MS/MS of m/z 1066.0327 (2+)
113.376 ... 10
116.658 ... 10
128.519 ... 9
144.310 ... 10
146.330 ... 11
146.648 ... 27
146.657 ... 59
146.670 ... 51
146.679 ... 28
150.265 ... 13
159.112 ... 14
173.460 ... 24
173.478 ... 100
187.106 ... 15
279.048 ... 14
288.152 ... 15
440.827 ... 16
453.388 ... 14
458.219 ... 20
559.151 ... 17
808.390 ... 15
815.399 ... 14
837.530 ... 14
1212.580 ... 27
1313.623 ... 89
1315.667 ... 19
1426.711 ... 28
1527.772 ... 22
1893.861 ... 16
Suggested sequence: SVTSTQTITTTTTTTETTQK - 0.90
Modified residues: none; Molecular formula: C86H151N23O39; Monoisotopic mass: 2130.0540 Da; Precursor error: -1.5 ppm; Share of listed intensity explained: 34%; Backbone bonds with an ion: 7 of 19; Neutral mass: 2130.051 Da; Order not fixed by the main ion series: S1-V2, S4-Q6, T14-K20
Annotated peaks: 808.390 [y7] | 1212.580 [y11] | 1313.623 [y12 +T] | 1426.711 [y13 +I] | 1527.772 [y14 +T] | 187.106 [b2 +SV] | 288.152 [b3 +T] | 458.219 [b5-18] | 159.112 [a2]

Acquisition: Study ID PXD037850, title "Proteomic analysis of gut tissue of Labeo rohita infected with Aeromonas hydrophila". In terms of species, the sample is from Labeo rohita. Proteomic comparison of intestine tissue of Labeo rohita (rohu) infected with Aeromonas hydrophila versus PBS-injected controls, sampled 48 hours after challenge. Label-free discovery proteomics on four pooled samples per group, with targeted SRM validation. The sample: material: intestine tissue; treatment: vehicle (PBS injection); time: 48 hours post infection. Proteins were subjected to digestion with trypsin. Tandem mass spectra were obtained on Orbitrap Fusion by means of HCD fragmentation.